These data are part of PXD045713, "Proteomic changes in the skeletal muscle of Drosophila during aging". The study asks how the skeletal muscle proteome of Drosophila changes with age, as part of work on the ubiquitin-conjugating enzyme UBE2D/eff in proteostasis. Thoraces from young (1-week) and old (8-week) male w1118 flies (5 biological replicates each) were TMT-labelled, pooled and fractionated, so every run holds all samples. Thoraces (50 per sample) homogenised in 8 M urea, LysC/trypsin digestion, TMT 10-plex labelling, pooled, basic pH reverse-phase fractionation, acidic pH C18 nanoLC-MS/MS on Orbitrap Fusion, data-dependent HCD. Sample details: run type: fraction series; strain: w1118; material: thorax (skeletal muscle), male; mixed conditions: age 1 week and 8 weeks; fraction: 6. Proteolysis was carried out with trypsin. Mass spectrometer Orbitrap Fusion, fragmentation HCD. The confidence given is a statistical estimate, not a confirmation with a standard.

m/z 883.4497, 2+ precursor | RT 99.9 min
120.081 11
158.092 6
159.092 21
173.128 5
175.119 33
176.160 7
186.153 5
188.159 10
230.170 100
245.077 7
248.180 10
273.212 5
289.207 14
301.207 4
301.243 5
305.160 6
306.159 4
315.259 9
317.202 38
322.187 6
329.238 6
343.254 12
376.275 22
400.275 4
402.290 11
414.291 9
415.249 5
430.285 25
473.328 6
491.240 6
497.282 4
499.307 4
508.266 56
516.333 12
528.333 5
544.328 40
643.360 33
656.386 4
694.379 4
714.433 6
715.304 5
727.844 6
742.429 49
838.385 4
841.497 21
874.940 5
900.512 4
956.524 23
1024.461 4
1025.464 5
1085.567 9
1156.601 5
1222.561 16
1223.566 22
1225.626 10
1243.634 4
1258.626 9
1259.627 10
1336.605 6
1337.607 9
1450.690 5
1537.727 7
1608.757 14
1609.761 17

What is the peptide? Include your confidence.
(tmt)-SLNPTWNTDWFR, probability 99%

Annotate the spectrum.
175.119  y1+
322.187  y2+
508.266  y3+
838.385  y6+
1024.461  y7+
1222.561  y9+
1336.605  y10+
317.202  b1+
430.285  b2+
544.328  b3+
742.429  b5+
1258.626  b9+
158.092  y1-NH3+
305.160  y2-NH3+
491.240  y3-NH3+
289.207  a1+
402.290  a2+
516.333  a3+
714.433  a5+
715.304  int(PTWNTD)
120.081  immonium F
159.092  immonium W
230.170  tag ion
1025.464  y7+ M+1
1223.566  y9+ M+1
1259.627  b9+ M+1
1337.607  y10+ M+1

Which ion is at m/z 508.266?
What appears at m/z 508.266 is y3+, namely the last 3 residues (WFR), charge 1+.

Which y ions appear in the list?
y1, y2, y3, y6, y7, y9 and y10.